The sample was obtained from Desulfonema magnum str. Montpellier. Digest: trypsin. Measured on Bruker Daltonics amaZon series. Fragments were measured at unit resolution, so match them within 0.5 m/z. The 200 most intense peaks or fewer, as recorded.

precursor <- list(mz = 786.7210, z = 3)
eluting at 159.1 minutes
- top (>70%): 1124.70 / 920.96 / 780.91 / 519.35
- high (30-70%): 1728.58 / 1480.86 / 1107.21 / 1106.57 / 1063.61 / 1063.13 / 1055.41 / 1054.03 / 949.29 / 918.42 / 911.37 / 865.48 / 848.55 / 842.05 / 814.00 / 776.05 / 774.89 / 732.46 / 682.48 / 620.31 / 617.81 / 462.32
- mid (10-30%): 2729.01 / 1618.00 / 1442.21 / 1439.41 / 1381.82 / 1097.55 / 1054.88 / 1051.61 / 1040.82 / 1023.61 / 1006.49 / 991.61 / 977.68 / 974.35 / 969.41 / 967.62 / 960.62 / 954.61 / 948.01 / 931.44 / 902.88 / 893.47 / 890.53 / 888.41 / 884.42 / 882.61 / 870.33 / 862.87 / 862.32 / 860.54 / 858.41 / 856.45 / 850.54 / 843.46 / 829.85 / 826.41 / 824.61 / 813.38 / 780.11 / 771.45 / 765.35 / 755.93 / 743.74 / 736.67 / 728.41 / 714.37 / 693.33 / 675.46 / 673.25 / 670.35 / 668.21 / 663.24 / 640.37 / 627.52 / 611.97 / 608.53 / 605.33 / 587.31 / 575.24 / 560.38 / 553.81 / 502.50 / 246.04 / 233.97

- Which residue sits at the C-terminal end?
  K, that is, lysine.

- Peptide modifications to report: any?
  Modifications to report: none.

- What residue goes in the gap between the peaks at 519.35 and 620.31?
  The spacing of 100.96 matches threonine (T), whose residue mass is 101.05.

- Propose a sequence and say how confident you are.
  EQKPYINVDFFEDLTGDISK 99%

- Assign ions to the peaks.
  y2 (233.97), y4 (462.32), y5 (519.35), y6 (620.31), y8 (848.55), y9 (977.68), y10 (1124.70), b10++ (617.81), b11 (1381.82), b12++ (755.93), b13++ (813.38), b14++ (870.33), b16++ (949.29), b17++ (1006.49), b18++ (1063.13), b19++ (1106.57), y9-NH3 (960.62), y10-H2O++ (553.81), y11-H2O++ (627.52), b7-NH3 (856.45), b8-H2O (954.61), b11-H2O++ (682.48), b18-H2O++ (1054.03), b19-H2O++ (1097.55), y13++ or y19+++ (743.74), precursor-H2O+++ (780.91)

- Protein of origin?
  HTH domain-containing protein, Cro/C1-type (dnm_037060, A0A975GNE3), residues 5 to 24.

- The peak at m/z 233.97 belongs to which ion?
  m/z 233.97 represents y2, namely the last 2 residues (SK), charge 1+.